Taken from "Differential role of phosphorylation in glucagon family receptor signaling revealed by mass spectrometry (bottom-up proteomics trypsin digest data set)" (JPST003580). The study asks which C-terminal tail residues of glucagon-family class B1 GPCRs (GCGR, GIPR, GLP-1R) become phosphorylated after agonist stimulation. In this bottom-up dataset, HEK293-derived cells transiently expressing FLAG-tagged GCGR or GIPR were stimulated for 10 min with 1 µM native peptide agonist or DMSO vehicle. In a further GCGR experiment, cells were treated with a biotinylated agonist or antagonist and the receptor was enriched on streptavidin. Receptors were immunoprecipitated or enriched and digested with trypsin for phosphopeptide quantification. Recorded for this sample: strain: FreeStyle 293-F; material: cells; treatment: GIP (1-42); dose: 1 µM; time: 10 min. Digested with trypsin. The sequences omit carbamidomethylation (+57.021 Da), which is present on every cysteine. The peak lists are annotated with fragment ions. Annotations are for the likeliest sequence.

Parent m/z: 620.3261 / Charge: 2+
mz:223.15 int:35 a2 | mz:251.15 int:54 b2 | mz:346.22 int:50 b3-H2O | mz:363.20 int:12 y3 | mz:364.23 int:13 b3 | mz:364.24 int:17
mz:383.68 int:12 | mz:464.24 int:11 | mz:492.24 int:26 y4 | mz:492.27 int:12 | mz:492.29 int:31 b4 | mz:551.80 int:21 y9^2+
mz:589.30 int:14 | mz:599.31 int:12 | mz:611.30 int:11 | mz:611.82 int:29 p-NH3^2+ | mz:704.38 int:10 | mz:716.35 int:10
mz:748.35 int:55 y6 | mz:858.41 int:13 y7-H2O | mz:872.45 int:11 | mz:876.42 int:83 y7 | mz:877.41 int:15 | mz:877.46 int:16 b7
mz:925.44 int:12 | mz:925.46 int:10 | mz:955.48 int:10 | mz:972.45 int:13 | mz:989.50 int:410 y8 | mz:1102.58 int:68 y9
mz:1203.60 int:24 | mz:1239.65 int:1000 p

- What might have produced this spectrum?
  HILQQQETSR
ID confidence: 99%

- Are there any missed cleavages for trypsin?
  No.

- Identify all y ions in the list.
  y3, y4, y6, y7, y8 and y9.